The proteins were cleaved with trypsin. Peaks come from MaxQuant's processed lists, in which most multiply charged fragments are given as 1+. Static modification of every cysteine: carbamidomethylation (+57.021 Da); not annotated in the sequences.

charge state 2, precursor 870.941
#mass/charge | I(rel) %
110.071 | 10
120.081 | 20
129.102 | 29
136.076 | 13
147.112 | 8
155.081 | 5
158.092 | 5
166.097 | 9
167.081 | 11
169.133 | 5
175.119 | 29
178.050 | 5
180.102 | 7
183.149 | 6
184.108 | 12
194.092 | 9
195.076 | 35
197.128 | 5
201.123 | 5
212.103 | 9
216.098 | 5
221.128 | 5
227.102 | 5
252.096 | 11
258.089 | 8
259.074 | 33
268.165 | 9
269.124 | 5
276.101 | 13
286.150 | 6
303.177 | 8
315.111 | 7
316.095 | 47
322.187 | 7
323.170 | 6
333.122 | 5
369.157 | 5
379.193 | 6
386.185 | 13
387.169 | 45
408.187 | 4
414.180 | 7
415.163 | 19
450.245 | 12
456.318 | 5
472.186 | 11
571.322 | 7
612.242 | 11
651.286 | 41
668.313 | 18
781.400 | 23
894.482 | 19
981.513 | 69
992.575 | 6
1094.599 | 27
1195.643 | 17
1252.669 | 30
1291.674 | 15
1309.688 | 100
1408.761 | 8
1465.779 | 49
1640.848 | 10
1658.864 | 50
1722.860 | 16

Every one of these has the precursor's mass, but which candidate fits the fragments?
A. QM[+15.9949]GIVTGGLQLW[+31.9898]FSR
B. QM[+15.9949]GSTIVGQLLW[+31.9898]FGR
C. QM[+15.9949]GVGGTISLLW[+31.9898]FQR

(C)
Matched b and y ions stand at 6 for A, 5 for B and 15 for C.

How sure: high
Peak assignments:
ion	m/z
imm F	120.081
y1-NH3	158.092
y1	175.119
internal IS	201.123
b2-CH4SO	212.103
internal GGT	216.098
b2-H2O	258.089
b2-NH3	259.074
b3-CH4SO	269.124
b2	276.101
y2-NH3	286.150
y2	303.177
b3-H2O	315.111
b3-NH3	316.095
b3	333.122
b4-H2O	414.180
b4-NH3	415.163
y3	450.245
b5-NH3	472.186
y4-NH3	651.286
y4	668.313
y5	781.400
y6	894.482
y7	981.513
y8	1094.599
y9	1195.643
y10	1252.669
y11-H2O	1291.674
y11	1309.688
y12	1408.761
y13	1465.779